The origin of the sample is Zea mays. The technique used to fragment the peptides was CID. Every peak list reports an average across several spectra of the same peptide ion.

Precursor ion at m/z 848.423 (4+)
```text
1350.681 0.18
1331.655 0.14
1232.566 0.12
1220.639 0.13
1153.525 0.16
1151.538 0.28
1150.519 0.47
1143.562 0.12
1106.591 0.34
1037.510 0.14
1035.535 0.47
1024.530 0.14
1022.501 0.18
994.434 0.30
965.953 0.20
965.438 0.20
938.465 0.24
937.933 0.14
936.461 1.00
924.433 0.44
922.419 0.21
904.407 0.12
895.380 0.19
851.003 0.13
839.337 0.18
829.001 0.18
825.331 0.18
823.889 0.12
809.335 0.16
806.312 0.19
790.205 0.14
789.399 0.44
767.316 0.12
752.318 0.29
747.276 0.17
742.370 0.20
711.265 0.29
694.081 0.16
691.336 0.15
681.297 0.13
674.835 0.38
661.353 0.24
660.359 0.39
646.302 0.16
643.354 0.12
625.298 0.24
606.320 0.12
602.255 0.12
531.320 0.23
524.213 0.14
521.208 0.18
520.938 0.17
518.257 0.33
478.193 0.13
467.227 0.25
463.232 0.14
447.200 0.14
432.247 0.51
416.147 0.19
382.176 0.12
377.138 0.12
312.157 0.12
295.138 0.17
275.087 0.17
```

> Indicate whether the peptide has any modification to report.
Yes, the peptide has carbamidomethylation on C16.

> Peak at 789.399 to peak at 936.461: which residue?
The match is phenylalanine (F): gap 147.062, residue mass 147.068.

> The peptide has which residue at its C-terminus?
The residue is arginine (R).

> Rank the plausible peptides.
FFGGDEVGLLDVVLGC(+57.02)GSYWLAVFEEVTGVR (prob. 99%)

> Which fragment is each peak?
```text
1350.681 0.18 [?]
1331.655 0.14 [?]
1232.566 0.12 [?]
1220.639 0.13 [?]
1153.525 0.16 [?]
1151.538 0.28 [b11 M+1]
1150.519 0.47 [b11]
1143.562 0.12 [?]
1106.591 0.34 [y10]
1037.510 0.14 [?]
1035.535 0.47 [b10]
1024.530 0.14 [?]
1022.501 0.18 [?]
994.434 0.30 [?]
965.953 0.20 [y17++ M+1]
965.438 0.20 [y17++]
938.465 0.24 [?]
937.933 0.14 [?]
936.461 1.00 [y8]
924.433 0.44 [?]
922.419 0.21 [b9]
904.407 0.12 [b9-H2O]
895.380 0.19 [?]
851.003 0.13 [?]
839.337 0.18 [?]
829.001 0.18 [?]
825.331 0.18 [?]
823.889 0.12 [?]
809.335 0.16 [b8]
806.312 0.19 [?]
790.205 0.14 [?]
789.399 0.44 [y7]
767.316 0.12 [?]
752.318 0.29 [b7]
747.276 0.17 [?]
742.370 0.20 [?]
711.265 0.29 [?]
694.081 0.16 [?]
691.336 0.15 [?]
681.297 0.13 [?]
674.835 0.38 [?]
661.353 0.24 [y6 M+1]
660.359 0.39 [y6]
646.302 0.16 [?]
643.354 0.12 [y6-NH3]
625.298 0.24 [?]
606.320 0.12 [?]
602.255 0.12 [?]
531.320 0.23 [y5]
524.213 0.14 [b5]
521.208 0.18 [?]
520.938 0.17 [?]
518.257 0.33 [y9++]
478.193 0.13 [?]
467.227 0.25 [?]
463.232 0.14 [YWL internal]
447.200 0.14 [?]
432.247 0.51 [y4]
416.147 0.19 [?]
382.176 0.12 [?]
377.138 0.12 [FGGD internal]
312.157 0.12 [?]
295.138 0.17 [b2]
275.087 0.17 [?]
```

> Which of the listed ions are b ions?
b2, b5, b7, b8, b9, b10 and b11.

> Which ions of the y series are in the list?
y4, y5, y6, y7, y8, y9, y10 and y17.

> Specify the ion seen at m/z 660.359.
m/z 660.359: y6, the last 6 residues (EVTGVR), charge 1+.